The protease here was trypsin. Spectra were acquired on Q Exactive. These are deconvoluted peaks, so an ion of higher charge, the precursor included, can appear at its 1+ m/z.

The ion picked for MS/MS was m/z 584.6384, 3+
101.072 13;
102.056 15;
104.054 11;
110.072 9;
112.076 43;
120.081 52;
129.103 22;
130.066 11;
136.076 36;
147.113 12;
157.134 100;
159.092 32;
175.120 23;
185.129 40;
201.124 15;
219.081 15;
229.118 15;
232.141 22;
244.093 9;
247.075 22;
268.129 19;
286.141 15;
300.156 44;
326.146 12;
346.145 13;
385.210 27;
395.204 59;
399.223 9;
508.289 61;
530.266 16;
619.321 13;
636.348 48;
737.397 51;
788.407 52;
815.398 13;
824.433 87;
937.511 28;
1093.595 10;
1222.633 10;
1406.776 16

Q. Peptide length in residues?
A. Length: 15 residues.

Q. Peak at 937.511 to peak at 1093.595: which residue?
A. Gap 156.084: lysine (K) with formylation, residue mass 156.090.

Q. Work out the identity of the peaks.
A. 101.072 Imm-Q | 102.056 Imm-E | 104.054 Imm-M | 136.076 Imm-Y | 157.134 a2 | 175.120 y1 | 185.129 b2 | 201.124 internal-LS | 219.081 internal-DM-CO | 229.118 internal-LD | 232.141 y2 | 247.075 internal-DM | 268.129 internal-EK(+27.99)-H2O | 286.141 internal-EK(+27.99) | 300.156 b3 | 346.145 internal-DMV | 385.210 internal-VEK(+27.99) | 395.204 y3 | 399.223 internal-EK(+27.99)L | 508.289 y4 | 530.266 b5 | 619.321 y5-NH3 | 636.348 y5 | 737.397 y6 | 815.398 b7 | 824.433 y7 | 937.511 y8 | 1093.595 y9

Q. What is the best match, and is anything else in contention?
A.
#1 ALDMVEK(+27.99)LSTQLYGR: strong